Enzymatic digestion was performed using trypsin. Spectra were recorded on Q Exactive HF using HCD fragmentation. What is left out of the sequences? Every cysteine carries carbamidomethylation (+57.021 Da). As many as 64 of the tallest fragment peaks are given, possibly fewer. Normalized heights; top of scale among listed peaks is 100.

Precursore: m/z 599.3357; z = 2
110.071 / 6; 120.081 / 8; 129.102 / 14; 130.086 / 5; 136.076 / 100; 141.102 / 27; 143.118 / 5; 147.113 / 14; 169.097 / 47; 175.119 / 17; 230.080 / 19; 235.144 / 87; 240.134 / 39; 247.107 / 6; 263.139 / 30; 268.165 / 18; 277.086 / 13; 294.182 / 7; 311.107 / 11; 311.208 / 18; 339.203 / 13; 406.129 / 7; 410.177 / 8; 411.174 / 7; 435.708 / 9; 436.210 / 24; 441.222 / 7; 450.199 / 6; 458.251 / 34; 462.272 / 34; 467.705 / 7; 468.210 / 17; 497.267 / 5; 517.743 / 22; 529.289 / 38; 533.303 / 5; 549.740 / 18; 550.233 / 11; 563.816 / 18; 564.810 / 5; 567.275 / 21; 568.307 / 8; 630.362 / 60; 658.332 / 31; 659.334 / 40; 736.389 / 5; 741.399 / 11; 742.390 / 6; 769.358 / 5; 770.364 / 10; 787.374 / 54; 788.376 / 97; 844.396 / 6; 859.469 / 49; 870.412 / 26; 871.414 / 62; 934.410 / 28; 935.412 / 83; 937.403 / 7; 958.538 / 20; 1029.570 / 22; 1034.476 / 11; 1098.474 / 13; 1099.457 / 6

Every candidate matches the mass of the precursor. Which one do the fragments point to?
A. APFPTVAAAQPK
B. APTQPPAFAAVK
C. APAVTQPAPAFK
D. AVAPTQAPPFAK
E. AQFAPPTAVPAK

Candidate C.

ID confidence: secure
Marked peaks: 120.081 (F immonium) | 129.102 (y1-H2O) | 130.086 (y1-NH3) | 141.102 (a2) | 147.113 (y1) | 169.097 (b2) | 240.134 (b3) | 268.165 (PAV internal) | 294.182 (y2) | 311.208 (a4) | 339.203 (b4) | 462.272 (y4) | 533.303 (y5) | 563.816 (y11(2+)) | 568.307 (b6) | 630.362 (y6) | 741.399 (y7-NH3) | 859.469 (y8) | 958.538 (y9) | 1029.570 (y10)